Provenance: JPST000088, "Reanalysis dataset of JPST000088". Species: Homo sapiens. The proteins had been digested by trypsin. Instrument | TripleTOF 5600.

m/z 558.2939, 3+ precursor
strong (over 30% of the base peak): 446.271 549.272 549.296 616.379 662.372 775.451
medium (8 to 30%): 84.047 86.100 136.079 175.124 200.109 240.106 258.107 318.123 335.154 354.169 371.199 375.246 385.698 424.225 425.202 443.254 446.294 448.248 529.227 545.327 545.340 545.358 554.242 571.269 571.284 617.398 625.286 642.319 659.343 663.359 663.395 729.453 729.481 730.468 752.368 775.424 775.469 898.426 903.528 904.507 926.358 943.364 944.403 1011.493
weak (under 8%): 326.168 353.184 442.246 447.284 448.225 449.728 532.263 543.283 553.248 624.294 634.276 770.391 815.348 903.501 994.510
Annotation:
335.15: y2 +C[+57.0215]R
448.23: y3 +I
549.27: y4 +T
662.37: y5 +I
775.45: y6 +L
903.50: y7 +Q
258.11: b2 +QE
371.20: b3 +I
571.27: b5 +AE
642.32: b6 +A
898.43: b8 +QQ
1011.49: b9 +L
318.12: y2-17
532.26: y4-17
443.25: y7-18(2+)
543.28: y9-17(2+)
353.18: b3-18
354.17: b3-17
424.23: b4-18
425.20: b4-17
554.24: b5-17
624.29: b6-18
625.29: b6-17
752.37: b7-18
Proposed peptides:
- QEIAEAQQLITIC[+57.0215]R (confident, 99%)
Calculated mass: 1671.8614 Da | Error: -0.9 ppm | Explained intensity: 41% | Bonds covered: 10 of 13 | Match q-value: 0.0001 | Organism: Homo sapiens | Observed mass: 1671.860 Da